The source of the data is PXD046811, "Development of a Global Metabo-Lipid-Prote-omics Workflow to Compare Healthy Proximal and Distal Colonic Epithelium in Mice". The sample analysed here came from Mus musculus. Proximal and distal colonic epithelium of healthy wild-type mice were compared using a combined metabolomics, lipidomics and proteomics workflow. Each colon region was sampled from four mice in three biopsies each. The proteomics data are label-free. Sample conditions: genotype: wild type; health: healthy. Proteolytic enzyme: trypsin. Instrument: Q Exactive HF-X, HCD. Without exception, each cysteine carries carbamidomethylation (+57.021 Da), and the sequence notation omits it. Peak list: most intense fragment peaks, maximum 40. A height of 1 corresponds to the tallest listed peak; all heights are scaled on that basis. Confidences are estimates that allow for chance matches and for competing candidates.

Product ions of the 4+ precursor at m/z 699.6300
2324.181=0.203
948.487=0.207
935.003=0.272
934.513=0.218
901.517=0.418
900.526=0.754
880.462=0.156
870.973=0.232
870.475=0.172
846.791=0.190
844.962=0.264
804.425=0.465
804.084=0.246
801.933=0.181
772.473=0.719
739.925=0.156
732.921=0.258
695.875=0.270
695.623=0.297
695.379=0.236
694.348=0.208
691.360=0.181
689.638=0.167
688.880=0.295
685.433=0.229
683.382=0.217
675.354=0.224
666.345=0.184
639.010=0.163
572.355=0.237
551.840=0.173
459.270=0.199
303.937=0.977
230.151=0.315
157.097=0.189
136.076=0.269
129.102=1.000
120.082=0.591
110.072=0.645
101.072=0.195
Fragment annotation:
mz,ion
101.07,immonium Q
110.07,immonium H
120.08,immonium F
129.10,a1
157.10,b1
230.15,a2
459.27,y4
572.36,y5
666.35,b11^2
675.35,b17^3
683.38,y12^2
685.43,y6
695.38,precursor-17^4
732.92,y13^2
772.47,y7
804.08,y21^3
804.43,y21^3 M+1
844.96,y15^2
846.79,y22^3
870.97,b15-18^2
880.46,y23^3
900.53,y8
901.52,y16^2
948.49,b16^2
Interpretation: (+43.01)-ITKFENAFLSHVISQHQSLLGNIR
Assignment confidence: 0.45
Close rivals: ITK(+43.01)FENAFLSHVISQHQSLLGNIR, probability 0.05